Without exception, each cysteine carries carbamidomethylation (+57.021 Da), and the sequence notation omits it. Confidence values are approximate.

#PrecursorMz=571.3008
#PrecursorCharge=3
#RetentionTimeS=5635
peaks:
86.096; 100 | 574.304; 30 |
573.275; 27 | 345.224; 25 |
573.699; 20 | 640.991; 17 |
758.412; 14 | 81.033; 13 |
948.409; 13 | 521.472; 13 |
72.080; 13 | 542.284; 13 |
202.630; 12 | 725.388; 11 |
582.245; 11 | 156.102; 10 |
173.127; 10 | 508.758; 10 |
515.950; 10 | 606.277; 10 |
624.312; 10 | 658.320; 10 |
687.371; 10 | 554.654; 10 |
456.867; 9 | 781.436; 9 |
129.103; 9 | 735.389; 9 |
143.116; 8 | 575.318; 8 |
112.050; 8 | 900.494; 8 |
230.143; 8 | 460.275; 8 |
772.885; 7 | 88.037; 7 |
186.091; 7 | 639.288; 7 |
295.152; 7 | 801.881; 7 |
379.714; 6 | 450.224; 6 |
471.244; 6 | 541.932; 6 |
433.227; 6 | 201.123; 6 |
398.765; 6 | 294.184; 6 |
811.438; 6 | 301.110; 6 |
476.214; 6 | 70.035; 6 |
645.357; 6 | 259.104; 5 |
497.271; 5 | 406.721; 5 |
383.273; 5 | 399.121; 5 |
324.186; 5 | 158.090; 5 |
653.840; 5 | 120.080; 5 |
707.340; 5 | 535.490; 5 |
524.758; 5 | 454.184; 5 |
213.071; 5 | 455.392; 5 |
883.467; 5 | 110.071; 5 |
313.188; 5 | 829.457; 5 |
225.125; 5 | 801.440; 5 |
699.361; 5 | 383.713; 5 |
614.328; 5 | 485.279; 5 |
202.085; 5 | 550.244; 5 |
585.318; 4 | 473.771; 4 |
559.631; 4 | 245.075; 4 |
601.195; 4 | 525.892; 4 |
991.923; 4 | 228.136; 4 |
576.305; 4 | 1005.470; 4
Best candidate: EVLEDLIAAALNDAVR
How sure: high, 90%
Mods: none
Monoisotopic mass: 1710.9152 Da
Mass error: -20.2 ppm
Matched intensity: 32%
Bond coverage: 8 of 15
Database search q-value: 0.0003
Residues whose order the peaks leave open: E1-E4, D5-L6, N12-D13, A14-R16
Matched peaks:
imm. L/I: 86.096
y5: 574.304
y3: 345.224
y7: 758.412
imm. V: 72.080
y6: 687.371
y9: 900.494
y7²⁺: 379.714
b4: 471.244
a2: 201.123
y8-H2O: 811.438
y8-NH3²⁺: 406.721
b3-H2O: 324.186
y1-NH3: 158.090
b8: 883.467
y8: 829.457
b6: 699.361

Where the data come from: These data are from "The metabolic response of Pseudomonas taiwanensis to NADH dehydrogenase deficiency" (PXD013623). The sample material stems from Pseudomonas taiwanensis. The study tests whether the three respiratory-chain NADH dehydrogenases of the obligate aerobe Pseudomonas taiwanensis are essential, and how knocking out their genes affects physiology and metabolism. Proteomes of wild type and knockout strains were sampled at early, mid and late exponential growth. Conditions of this sample: strain: VLB120; material: cells. The protease used was trypsin. The measurements were made on 6550 iFunnel Q-TOF LC/MS.